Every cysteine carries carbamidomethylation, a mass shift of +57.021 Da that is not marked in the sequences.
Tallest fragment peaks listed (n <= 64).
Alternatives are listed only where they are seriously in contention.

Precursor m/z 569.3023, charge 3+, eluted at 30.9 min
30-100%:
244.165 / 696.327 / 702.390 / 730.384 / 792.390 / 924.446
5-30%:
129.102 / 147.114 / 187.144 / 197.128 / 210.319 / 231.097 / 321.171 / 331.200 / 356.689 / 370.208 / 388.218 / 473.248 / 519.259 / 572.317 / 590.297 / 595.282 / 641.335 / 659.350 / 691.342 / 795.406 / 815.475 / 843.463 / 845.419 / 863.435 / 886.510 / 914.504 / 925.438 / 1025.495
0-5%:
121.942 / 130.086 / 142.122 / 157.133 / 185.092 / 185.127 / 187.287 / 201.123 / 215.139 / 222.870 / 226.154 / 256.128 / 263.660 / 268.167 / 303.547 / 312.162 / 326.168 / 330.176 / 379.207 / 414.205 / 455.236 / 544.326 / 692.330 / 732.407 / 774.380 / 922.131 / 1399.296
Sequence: RSQTVSAIATTAMGSPK
Posterior probability: 0.99
Calculated mass: 1704.8829 Da; Explained intensity: 69%; Bonds covered: 13 of 16; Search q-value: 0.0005; Neutral mass: 1704.885 Da
Identified fragments:
147.114 → y1
244.165 → y2
331.200 → y3
388.218 → y4
519.259 → y5
590.297 → y6
691.342 → y7
792.390 → y8
863.435 → y9
473.248 → b4
572.317 → b5
659.350 → b6
330.176 → b6²⁺
730.384 → b7
843.463 → b8
914.504 → b9
129.102 → y1-H2O
130.086 → y1-NH3
226.154 → y2-H2O
370.208 → y4-H2O
774.380 → y8-H2O
845.419 → y9-H2O
455.236 → b4-H2O
641.335 → b6-H2O
321.171 → b6-H2O²⁺
356.689 → b7-H2O²⁺
702.390 → a7
815.475 → a8
886.510 → a9
157.133 → int. AI-CO
185.092 → int. SP
185.127 → int. AI
201.123 → int. TV
Further peaks fit a co-eluting peptide: ITEVTSEGFR/2 at m/z 569.79, with b2 215.139, y3 379.207, y5 595.282, y6 696.327, y8 924.446, y9 1025.495

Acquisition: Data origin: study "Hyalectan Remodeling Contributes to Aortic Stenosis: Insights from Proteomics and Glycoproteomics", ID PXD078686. Sample organism: Homo sapiens. Experimental condition: material: aortic valve leaflet; extract: 4 M guanidine hydrochloride extract (core matrisome), deglycosylated. Digest: trypsin. Acquisition: HCD on Q Exactive HF.